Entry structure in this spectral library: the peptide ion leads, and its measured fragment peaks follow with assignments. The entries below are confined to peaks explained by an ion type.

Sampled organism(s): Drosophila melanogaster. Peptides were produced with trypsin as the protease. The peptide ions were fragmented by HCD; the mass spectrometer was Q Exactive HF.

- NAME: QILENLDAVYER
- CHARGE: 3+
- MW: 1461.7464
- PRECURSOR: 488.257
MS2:
136.076|11 [imm Y] 175.119|32 [y1]
214.155|10 [a2] 224.140|6 [b2-H2O]
228.135|5 [int(NL)] 242.150|9 [b2]
243.135|7 [int(LE)] 293.112|5 [int(YE)]
304.163|10 [y2] 338.209|9 [b3-NH3]
450.198|10 [y3-NH3] 467.226|100 [y3]
484.277|8 [b4] 566.296|40 [y4]
580.310|17 [b5-H2O] 598.322|19 [b5]
637.331|54 [y5] 752.359|48 [y6]
826.435|7 [b7]
Est. probability: 99%

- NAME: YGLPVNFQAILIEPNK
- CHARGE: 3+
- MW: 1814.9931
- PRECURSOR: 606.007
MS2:
129.103|14 [y1-H2O] 130.087|10 [y1-NH3]
136.077|26 [imm Y] 147.114|10 [y1]
169.134|14 [int(PV-CO)] 197.129|9 [int(PV)]
199.182|15 [int(IL-CO)] 212.104|13 [int(PN)]
221.095|9 [b2] 227.177|8 [int(IL)]
261.158|8 [y2] 276.136|10 [int(FQ)]
311.173|15 [int(PVN)] 334.177|9 [b3]
358.210|100 [y3] 458.244|8 [int(PVNF)]
469.242|28 [y4-H2O] 487.253|18 [y4]
586.301|10 [int(PVNFQ)] 600.341|31 [y5]
627.312|10 [b6-NH3] 644.343|28 [b6]
657.338|12 [int(PVNFQA)] 713.423|53 [y6]
826.511|25 [y7] 897.545|30 [y8]
973.486|10 [b9-NH3]
Est. probability: 99%

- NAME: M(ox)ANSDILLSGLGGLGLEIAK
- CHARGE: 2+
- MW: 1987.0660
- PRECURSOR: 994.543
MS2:
191.085|11 [a2] 218.150|11 [y2]
219.080|27 [b2] 331.234|11 [y3]
333.123|15 [b3] 420.155|7 [b4]
460.277|15 [y4] 471.182|6 [b5-CH4SO]
517.171|10 [b5-H2O] 518.158|8 [b5-NH3]
535.183|36 [b5] 573.362|6 [y5]
584.267|9 [b6-CH4SO] 620.272|9 [a6]
630.259|7 [b6-H2O] 630.385|25 [y6]
631.245|15 [b6-NH3] 648.267|22 [b6]
697.356|10 [b7-CH4SO] 744.328|12 [b7-NH3]
761.352|15 [b7] 800.492|17 [y8]
810.441|8 [b8-CH4SO] 857.519|48 [y9]
874.439|9 [b8] 970.596|13 [y10]
1027.618|56 [y11] 1114.650|100 [y12]
1227.733|73 [y13] 1340.820|67 [y14]
1453.905|18 [y15] 1568.928|10 [y16]
1655.973|14 [y17]
Est. probability: 99%